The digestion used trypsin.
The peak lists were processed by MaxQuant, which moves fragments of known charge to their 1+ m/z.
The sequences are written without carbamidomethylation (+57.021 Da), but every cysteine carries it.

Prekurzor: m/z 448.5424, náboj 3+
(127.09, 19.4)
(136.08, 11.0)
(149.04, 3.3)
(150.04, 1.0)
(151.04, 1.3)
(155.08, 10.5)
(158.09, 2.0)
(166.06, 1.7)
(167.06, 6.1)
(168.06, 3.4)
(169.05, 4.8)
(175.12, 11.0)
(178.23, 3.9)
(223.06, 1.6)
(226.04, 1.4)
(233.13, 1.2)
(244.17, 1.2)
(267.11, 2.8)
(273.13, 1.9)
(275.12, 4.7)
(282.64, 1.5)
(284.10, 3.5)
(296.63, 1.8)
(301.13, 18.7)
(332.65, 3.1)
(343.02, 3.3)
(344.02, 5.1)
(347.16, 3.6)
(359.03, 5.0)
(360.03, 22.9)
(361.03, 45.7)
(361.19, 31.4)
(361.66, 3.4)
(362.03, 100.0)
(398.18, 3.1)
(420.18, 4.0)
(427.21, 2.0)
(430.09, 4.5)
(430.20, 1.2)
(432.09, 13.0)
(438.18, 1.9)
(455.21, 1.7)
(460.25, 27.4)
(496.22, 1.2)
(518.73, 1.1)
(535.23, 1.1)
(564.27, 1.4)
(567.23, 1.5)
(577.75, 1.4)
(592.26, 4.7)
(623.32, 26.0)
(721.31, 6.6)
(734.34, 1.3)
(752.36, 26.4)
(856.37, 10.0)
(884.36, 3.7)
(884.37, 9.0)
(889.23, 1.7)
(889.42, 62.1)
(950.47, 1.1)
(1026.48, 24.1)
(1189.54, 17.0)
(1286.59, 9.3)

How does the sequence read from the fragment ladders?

Taking the precursor at m/z 448.5424 with its charge of 3+, we get a neutral mass of 1342.605 Da.

y ions read from the C-terminal end; the starting point is water plus a proton (19.018):
y1 175.12: +156.10 = R
y ion 361.19: +186.07 = a gap that could be W, or A + D, or E + G
y ion 460.25: +99.06 = V
y ion 623.32: +163.07 = Y
y ion 752.36: +129.04 = E
y ion 889.42: +137.06 = H
y ion 1026.48: +137.06 = H
y ion 1189.54: +163.06 = Y
y ion 1286.59: +97.05 = P
End of the y ladder to MH+: 57.02 = G

b series, N-terminal residue first, counted from a proton (1.007):
b2 155.08: +154.07 = a gap that could be G + P
b4 455.21: +300.13 = a gap that could be H + Y, or N + W
b5 592.26: +137.05 = H
b6 721.31: +129.05 = E
b7 884.37: +163.06 = Y

Reading, N- to C-terminus: GPYHHEYV[gap 186.07]R (unresolved stretches are given as masses).

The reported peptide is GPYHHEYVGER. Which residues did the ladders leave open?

GE weighs 186.064, for the gap of 186.07.
The whole peptide comes to 1342.605 Da, against 1342.605 measured.

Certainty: 99%
Fragment matches: 175.12 y1; 361.19 y3; 460.25 y4; 623.32 y5; 752.36 y6; 889.42 y7; 1026.48 y8; 1189.54 y9; 1286.59 y10; 155.08 b2; 455.21 b4; 592.26 b5; 296.63 b5 2+; 721.31 b6; 884.37 b7; 158.09 y1-NH3; 127.09 a2; 564.27 a5; 856.37 a7; 267.11 HE internal; 273.13 YH-CO internal; 275.12 HH internal; 301.13 YH internal; 398.18 PYH internal; 136.08 imm(Y)